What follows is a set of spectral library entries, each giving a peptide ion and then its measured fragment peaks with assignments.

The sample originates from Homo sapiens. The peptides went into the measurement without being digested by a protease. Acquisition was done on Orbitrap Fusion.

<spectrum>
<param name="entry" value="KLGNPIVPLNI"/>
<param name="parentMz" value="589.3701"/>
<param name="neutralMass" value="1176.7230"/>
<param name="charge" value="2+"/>
<mz_array>84.080 86.096 87.055 129.102 132.102 136.076 157.134 166.086 183.149 185.129 187.108 200.140 211.144 212.092 228.134 229.119 242.187 246.145 253.192 256.093 260.197 274.104 293.113 298.213 310.213 325.188 326.171 369.250 373.281 382.208 396.224 413.252 426.271 439.256 456.282 481.277 508.205 523.795 536.345 555.352 593.294 603.279 621.288 623.388 665.389 694.461 705.431 722.456 734.375 752.418 805.407 809.440 862.466 880.477 888.457 904.594 918.492 932.592 936.495 964.568 993.561 1046.619 1160.706 1177.698</mz_array>
<intensity_array>24 159 10 86 29 16 144 11 51 151 11 11 37 21 11 31 16 59 12 12 79 13 11 76 15 51 25 46 15 11 24 28 11 19 180 10 15 21 20 16 10 17 26 57 12 33 20 446 14 37 14 238 21 290 18 12 122 140 15 14 351 122 78 999</intensity_array>
<assignment>"K-NH3 immonium" "L/I immonium" "N immonium" "" "y1" "" "" "" "" "" "" "" "" "" "y2-H2O" "y2-NH3" "b2" "y2" "" "" "" "" "" "" "int(PIV)" "int(NPI)" "" "" "" "int(LGNP)" "b4-NH3" "b4" "" "y4-NH3" "y4" "" "" "" "" "y5" "" "" "" "b6" "" "a7" "b7-NH3" "b7" "" "" "" "" "" "" "" "a9" "" "b9" "" "" "" "" "" ""</assignment>
</spectrum>
Certainty: secure, 99%

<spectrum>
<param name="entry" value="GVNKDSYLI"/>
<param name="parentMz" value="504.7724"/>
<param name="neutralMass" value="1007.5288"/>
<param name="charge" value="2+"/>
<mz_array>84.080 86.096 87.055 110.071 129.102 130.159 132.076 132.101 136.075 157.097 159.092 167.055 173.485 187.108 187.144 209.092 226.118 243.145 245.186 247.144 271.140 299.061 341.146 348.119 358.172 359.680 366.129 376.260 386.215 399.235 418.995 445.204 476.214 479.215 489.056 494.224 495.767 496.253 514.263 569.269 580.273 583.284 601.294 607.309 608.270 627.345 632.307 659.326 704.330 718.349 721.352 729.319 736.363 738.406 746.346 747.333 764.357 778.371 849.447 852.446 859.433 860.419 877.440 1008.537</mz_array>
<intensity_array>96 671 12 26 248 44 11 386 109 61 12 12 35 12 12 18 51 29 119 22 18 15 19 26 26 12 20 136 21 14 36 15 13 16 22 13 33 13 38 14 23 17 63 29 35 14 15 13 12 14 73 16 91 20 55 12 579 20 76 262 55 47 999 361</intensity_array>
<assignment>"K-NH3 immonium" "L/I immonium" "N immonium" "" "a2" "" "" "y1" "Y immonium" "b2" "" "" "" "" "" "" "" "a3" "y2" "" "b3" "" "" "int(DSY-H2O)" "int(NKD)" "" "int(DSY)" "" "" "b4" "" "int(NKDS)" "" "int(DSYL)" "" "int(KDSY)" "precursor-H2O++" "precursor-NH3++" "b5" "" "" "b6-H2O" "b6" "" "" "" "" "" "" "" "" "" "a7" "y6" "b7-H2O" "b7-NH3" "b7" "" "a8" "y7" "b8-H2O" "b8-NH3" "b8" "precursor"</assignment>
</spectrum>
Certainty: secure, 99%